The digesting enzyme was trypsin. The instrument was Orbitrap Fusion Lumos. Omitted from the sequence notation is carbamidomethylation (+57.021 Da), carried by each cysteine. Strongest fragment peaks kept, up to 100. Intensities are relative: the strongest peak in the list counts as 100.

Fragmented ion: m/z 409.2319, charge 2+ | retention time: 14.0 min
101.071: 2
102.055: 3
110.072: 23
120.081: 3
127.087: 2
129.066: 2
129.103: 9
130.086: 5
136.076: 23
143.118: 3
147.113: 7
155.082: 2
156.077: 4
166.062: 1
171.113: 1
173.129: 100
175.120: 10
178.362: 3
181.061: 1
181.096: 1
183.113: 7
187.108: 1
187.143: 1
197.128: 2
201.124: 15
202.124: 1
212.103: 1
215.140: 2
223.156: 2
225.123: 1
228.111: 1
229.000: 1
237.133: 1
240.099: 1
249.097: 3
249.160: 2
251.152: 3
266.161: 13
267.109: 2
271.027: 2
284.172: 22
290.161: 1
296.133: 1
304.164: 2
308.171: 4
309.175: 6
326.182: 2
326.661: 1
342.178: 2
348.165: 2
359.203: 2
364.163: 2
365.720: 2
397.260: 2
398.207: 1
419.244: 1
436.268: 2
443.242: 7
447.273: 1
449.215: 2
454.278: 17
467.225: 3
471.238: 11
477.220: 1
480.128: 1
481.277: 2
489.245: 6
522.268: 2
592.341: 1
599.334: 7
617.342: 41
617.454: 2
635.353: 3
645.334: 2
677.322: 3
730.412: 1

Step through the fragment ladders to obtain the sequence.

Precursor m/z 409.2319, charge 2+, neutral mass 816.449 Da.

y ions: C-terminus first, starting mass water plus a proton (19.018):
y1 147.113: +128.095 = K
y2 284.172: +137.059 = H
y3 397.260: +113.088 = L/I
y4 454.278: +57.018 = G
y5 617.342: +163.064 = Y
Gap between the last y ion and the whole peptide (MH+): 200.11 = tentatively L/I + S, or T + V, order unknown

These steps get as far as [200.11 Da]YGLHK, leaving the gaps open. Any L could be I.

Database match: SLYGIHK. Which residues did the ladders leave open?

200.11: SL, 200.116 by calculation
The peptide's calculated mass is 816.449 Da.

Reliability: very high
Fragment matches: a2 173.129 | y5 617.342 | imm. H 110.072 | imm. Y 136.076 | y2 284.172 | y4 454.278 | b2 201.124 | y2-H2O 266.161 | int. YGIH 471.238 | y1-H2O 129.103 | y1 147.113 | b2-H2O 183.113 | y5^2+ 309.175 | y1-NH3 130.086 | int. GIH 308.171 | int. GI-CO 143.118 | int. IH 251.152 | y6^2+ 365.720 | y3 397.260 | y4-H2O 436.268 | int. IH-CO 223.156 | int. GI 171.113